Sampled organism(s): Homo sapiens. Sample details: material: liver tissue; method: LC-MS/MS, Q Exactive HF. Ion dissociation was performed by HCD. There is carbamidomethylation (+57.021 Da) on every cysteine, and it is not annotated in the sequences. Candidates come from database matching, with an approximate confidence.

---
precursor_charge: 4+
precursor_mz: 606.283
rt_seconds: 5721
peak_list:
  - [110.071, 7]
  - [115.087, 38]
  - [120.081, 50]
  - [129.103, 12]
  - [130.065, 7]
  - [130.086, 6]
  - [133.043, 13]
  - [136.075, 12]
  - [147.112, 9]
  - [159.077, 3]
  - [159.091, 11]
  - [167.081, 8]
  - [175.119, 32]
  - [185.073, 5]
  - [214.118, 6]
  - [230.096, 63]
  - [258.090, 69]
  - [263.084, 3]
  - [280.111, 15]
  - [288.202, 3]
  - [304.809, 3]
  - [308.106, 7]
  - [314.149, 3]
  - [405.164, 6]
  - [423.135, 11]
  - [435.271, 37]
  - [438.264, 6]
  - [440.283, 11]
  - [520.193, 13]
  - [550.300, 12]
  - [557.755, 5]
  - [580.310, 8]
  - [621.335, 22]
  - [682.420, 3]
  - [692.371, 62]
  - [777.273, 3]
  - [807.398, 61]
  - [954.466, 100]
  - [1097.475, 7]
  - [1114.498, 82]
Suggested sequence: (+43.01)-QGKFVTTEFEPCFDAADFIR at M+1 (confidence 0.85); else (+43.01)-Q(+0.98)GKFVTTEFEPCFDAADFIR (confidence 0.05)
Either deamidation, or the instrument picked a heavier isotope.
Molecular formula: C109H157N27O34S | Calculated monoisotopic mass: 2420.1107 Da | Neutral mass: 2421.103 Da (M+1 peak) | Residues whose order the peaks leave open: Q1-P11
Fragment matches (top candidate):
175.119,y1
288.202,y2
435.271,y3
550.300,y4
621.335,y5
692.371,y6
807.398,y7
954.466,y8
1114.498,y9
557.755,y9++
1097.475,y9-NH3
230.096,internal PC-CO
258.090,internal PC
280.111,internal CF-CO
308.106,internal CF
423.135,internal CFD
120.081,imm. F
133.043,imm. C(cam)